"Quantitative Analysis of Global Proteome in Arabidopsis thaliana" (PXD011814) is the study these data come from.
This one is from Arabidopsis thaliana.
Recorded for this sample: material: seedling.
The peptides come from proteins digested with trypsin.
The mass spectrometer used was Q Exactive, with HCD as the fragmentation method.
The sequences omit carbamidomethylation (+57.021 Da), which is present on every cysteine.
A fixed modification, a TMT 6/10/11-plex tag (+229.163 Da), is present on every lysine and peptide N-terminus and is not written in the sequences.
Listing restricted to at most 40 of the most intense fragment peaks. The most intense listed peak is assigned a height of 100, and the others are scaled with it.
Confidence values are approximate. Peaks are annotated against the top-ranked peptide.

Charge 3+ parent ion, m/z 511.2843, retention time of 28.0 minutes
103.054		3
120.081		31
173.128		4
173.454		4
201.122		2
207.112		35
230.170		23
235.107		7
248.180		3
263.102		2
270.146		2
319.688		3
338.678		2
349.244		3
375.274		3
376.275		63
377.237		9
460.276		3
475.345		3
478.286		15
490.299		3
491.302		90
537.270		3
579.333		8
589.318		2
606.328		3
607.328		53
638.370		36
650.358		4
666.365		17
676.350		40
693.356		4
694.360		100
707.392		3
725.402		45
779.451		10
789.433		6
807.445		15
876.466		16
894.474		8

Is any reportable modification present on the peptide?
Nope.

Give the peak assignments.
- y1, 376.28
- y2, 491.30
- y3, 638.37
- y3^2, 319.69
- y4, 725.40
- b1, 377.24
- b2, 478.29
- b3, 607.33
- b4, 694.36
- b5, 807.45
- b6, 894.47
- y4-H2O, 707.39
- b2-H2O, 460.28
- b3-H2O, 589.32
- b4-H2O, 676.35
- b5-H2O, 789.43
- b6-H2O, 876.47
- a1, 349.24
- a3, 579.33
- a4, 666.37
- a5, 779.45
- int SI-CO, 173.13
- int SI, 201.12
- int SF-CO, 207.11
- int SF, 235.11
- int FD, 263.10
- imm F, 120.08
- whole tag, 230.17

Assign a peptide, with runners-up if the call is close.
FTESISFDK (prob. 0.99)

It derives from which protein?
Argininosuccinate lyase, chloroplastic (At5g10920, Q9LEU8), residues 76 to 84 (other genes whose proteins hold it: 2).